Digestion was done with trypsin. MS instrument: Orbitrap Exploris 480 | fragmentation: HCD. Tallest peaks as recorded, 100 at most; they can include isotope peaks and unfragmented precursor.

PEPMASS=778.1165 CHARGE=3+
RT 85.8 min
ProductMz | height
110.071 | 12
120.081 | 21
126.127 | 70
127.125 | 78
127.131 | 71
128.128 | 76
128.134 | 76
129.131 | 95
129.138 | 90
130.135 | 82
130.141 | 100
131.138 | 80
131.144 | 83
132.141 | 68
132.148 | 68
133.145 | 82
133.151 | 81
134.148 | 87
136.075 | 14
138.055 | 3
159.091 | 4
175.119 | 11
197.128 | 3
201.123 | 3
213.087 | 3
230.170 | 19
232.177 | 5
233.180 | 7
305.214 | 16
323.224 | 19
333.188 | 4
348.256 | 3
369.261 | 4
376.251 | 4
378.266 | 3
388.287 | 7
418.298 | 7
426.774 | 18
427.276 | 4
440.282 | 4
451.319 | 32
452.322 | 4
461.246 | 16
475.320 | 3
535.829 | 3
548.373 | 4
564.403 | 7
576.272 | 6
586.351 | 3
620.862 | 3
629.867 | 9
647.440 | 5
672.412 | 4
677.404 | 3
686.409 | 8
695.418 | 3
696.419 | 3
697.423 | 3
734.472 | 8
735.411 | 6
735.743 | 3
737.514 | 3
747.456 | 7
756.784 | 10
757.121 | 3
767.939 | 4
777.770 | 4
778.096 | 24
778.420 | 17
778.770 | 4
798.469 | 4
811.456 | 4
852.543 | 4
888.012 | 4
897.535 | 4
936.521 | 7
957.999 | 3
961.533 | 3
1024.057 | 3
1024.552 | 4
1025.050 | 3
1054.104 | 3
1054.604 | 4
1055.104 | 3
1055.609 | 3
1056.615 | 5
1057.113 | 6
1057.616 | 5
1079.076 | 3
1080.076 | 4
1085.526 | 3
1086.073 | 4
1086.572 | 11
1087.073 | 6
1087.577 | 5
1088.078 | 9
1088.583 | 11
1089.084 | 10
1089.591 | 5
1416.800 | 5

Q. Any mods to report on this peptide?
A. Yes. Reportable: a TMTpro tag on the N-terminus, a TMTpro tag on K1, deamidation on N2, oxidation on M10 and a TMTpro tag on K12.

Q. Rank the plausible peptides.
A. [+304.2071]-K[+304.2071]N[+0.9840]FATSLYSM[+15.9949]IK[+304.2071]
Reliability: near certain
Lower-ranked matches: none

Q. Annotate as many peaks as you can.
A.
120.081	imm. F
126.127	reporter
127.125	reporter
127.131	reporter
128.128	reporter
128.134	reporter
129.131	reporter
129.138	reporter
130.135	reporter
130.141	reporter
131.138	reporter
131.144	reporter
132.141	reporter
132.148	reporter
133.145	reporter
133.151	reporter
134.148	reporter
136.075	imm. Y
305.214	intact tag
369.261	b1++
426.774	b2++
427.276	b2++ iso1
451.319	y1
452.322	y1 iso1
535.829	b4++
564.403	y2
586.351	b5++
620.862	b6-H2O++
629.867	b6++
647.440	y3-CH4SO
677.404	b7-H2O++
686.409	b7++
734.472	y4-CH4SO
737.514	b1
756.784	p-CH4SO+++
757.121	p-CH4SO+++ iso1
767.939	b8++
798.469	y4
811.456	b9++
852.543	b2
897.535	y5-CH4SO
961.533	y5
1056.615	y6-H2O
1057.616	y6-H2O iso1
1416.800	y10-CH4SO

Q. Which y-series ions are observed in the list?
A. y1, y2, y4 and y5.

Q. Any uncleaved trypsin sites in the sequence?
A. Missed sites: 1, after K1.

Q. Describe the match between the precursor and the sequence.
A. Calculation gives m/z 778.1183, hence an error of -2.3 ppm.